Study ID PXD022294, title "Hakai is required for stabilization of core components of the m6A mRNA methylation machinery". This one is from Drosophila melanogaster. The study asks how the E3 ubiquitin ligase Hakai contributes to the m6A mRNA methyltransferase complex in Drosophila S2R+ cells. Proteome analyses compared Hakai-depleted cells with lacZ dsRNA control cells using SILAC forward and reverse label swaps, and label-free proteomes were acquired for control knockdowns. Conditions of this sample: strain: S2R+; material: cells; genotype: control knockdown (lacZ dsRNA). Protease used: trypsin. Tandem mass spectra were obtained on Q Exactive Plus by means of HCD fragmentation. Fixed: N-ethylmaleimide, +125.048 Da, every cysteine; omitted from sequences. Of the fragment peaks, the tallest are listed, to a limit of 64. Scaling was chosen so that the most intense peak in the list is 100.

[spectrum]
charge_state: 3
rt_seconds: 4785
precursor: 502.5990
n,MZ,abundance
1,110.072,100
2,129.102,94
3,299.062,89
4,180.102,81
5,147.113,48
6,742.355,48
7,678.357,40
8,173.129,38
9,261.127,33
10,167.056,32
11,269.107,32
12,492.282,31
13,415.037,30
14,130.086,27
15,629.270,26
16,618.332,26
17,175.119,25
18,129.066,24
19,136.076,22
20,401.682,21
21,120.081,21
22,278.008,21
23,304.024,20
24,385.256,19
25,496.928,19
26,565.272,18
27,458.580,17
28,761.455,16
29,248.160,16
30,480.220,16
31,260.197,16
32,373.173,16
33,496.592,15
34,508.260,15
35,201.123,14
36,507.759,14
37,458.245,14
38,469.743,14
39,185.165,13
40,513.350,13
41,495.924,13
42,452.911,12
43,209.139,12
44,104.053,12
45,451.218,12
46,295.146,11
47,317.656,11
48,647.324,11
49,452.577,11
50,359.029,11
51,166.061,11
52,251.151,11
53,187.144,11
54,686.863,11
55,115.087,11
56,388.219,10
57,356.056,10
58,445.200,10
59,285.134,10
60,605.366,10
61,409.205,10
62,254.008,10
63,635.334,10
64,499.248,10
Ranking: {"HVNEHQGVLPFTK": "firm"}
Molecular formula: C68H104N20O19
Precursor error: -2.3 ppm
Share of listed intensity explained: 36%
Bonds covered: 8 of 12
Measured neutral mass: 1504.775 Da
Residues the ladder does not order: H1-V2, N3-E4, H5-Q6, P10-F11
Fragment annotation:
147.11	y1
248.16	y2
492.28	y4
605.37	y5
761.46	y7
635.33	y11^2
480.22	b4
373.17	b6^2
401.68	b7^2
451.22	b8^2
507.76	b9^2
129.10	y1-18
130.09	y1-17
499.25	b9-17^2
209.14	a2
496.59	prec-18^3
496.93	prec-17^3
110.07	H immonium
120.08	F immonium
508.26	b9^2 M+1